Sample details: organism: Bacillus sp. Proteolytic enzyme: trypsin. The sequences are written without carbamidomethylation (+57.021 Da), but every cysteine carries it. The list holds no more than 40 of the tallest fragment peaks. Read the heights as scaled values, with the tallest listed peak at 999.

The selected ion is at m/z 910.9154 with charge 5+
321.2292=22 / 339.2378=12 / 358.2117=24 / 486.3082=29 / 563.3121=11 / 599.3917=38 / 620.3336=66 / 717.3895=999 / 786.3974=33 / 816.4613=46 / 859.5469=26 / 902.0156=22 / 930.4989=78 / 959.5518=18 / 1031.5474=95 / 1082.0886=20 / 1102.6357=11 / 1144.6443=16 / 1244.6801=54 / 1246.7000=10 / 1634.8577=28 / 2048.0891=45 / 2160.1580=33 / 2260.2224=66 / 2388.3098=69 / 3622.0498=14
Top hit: not identified
Measured neutral mass: 4549.541 Da